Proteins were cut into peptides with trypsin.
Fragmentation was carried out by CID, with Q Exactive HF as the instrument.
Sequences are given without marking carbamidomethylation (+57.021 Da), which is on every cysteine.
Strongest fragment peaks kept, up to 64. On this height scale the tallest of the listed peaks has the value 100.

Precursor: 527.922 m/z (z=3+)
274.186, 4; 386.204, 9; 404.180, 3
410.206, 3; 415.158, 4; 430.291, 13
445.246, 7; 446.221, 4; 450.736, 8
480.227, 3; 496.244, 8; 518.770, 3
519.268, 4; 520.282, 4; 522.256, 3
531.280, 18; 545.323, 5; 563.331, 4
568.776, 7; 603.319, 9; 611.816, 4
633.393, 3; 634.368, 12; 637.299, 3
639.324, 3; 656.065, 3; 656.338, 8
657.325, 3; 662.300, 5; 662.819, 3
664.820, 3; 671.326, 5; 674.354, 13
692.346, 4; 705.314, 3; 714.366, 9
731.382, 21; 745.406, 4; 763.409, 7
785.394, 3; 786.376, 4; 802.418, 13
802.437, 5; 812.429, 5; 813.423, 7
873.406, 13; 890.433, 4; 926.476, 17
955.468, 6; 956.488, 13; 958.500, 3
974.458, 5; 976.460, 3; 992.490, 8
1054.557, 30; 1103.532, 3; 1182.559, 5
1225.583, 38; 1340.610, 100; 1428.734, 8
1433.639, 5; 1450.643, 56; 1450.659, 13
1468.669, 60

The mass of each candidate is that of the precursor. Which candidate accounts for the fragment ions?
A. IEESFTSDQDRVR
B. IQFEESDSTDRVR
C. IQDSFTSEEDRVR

(C)

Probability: 0.99
Marked peaks: 274.186 y2, 430.291 y3, 545.323 y4, 674.354 y5, 890.433 y7, 496.244 y8^2+, 1225.583 y10, 1340.610 y11, 1468.669 y12, 785.394 y6-H2O, 786.376 y6-NH3, 873.406 y7-NH3, 974.458 y8-NH3, 662.300 y11-NH3^2+, 1450.659 y12-H2O